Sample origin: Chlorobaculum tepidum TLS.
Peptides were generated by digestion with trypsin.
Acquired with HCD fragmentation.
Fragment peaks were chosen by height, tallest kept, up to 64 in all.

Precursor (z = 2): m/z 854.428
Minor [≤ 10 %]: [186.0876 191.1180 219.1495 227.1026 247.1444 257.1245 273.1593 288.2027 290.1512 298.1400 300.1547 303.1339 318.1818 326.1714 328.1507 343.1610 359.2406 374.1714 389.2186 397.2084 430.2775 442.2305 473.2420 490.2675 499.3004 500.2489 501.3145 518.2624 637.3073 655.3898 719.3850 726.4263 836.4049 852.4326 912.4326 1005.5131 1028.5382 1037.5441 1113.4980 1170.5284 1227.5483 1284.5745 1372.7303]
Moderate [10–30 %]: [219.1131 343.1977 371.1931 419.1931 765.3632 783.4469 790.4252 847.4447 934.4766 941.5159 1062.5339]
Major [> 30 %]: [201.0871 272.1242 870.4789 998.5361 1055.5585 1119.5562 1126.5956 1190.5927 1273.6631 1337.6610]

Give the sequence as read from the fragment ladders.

The neutral mass calculated from the precursor m/z 854.428 and charge 2+ is 1706.841 Da.

y series from the C-terminal end, starting value H2O + H+ (19.018):
y2 288.2027: +269.1849 = a gap that could be L/I + R
y3 359.2406: +71.0379 = A
y4 430.2775: +71.0369 = A
y5 501.3145: +71.0370 = A
y7 719.3850: +218.0705 = a gap that could be A + M(+15.99), or M + S
y8 790.4252: +71.0402 = A
y9 847.4447: +57.0195 = G
y10 934.4766: +87.0319 = S
y11 1005.5131: +71.0365 = A
y12 1062.5339: +57.0208 = G
y13 1119.5562: +57.0223 = G
y14 1190.5927: +71.0365 = A
y15 1337.6610: +147.0683 = F
Last y ion to MH+: 370.19 = a stretch that the mass alone does not identify

Reading from the N-terminal end, the b series starts at a proton (1.007):
b2 201.0871: +200.0798 = a gap that could be A + E, or C + P
b3 272.1242: +71.0371 = A
b4 371.1931: +99.0689 = V
b5 518.2624: +147.0693 = F

The steps fix [200.0798]AVFAGGASGA[218.0705]AAA[269.1849], where a mass stands for residues that they leave open.

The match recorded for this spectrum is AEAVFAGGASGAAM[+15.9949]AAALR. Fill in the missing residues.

- AE: calculated 200.080, observed 200.0798
- AM[+15.9949]: calculated 218.073, observed 218.0705
- LR: calculated 269.185, observed 269.1849
Its calculated mass is 1706.841 Da, and the precursor gives 1706.841.

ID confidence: 99%
Labelled peaks: 272.1242 -> b3; 1055.5585 -> y13-CH4SO; 1126.5956 -> y14-CH4SO; 1273.6631 -> y15-CH4SO; 1119.5562 -> y13; 201.0871 -> b2; 870.4789 -> y10-CH4SO; 1190.5927 -> y14; 998.5361 -> y12-CH4SO; 1337.6610 -> y15; 934.4766 -> y10; 783.4469 -> y9-CH4SO; 847.4447 -> y9; 1062.5339 -> y12; 343.1977 -> a4; 941.5159 -> y11-CH4SO; 219.1131 -> int FA; 371.1931 -> b4; 790.4252 -> y8; 655.3898 -> y7-CH4SO; 719.3850 -> y7; 1005.5131 -> y11; 318.1818 -> int AVF; 501.3145 -> y5; 726.4263 -> y8-CH4SO; 389.2186 -> int AVFA; 359.2406 -> y3; 219.1495 -> int VF-CO; 288.2027 -> y2; 430.2775 -> y4; 518.2624 -> b5; 191.1180 -> int FA-CO; 257.1245 -> int AGGA; 247.1444 -> int VF; 490.2675 -> a5; 186.0876 -> int AGG; 300.1547 -> int EAV; 1372.7303 -> y16-CH4SO; 500.2489 -> b5-H2O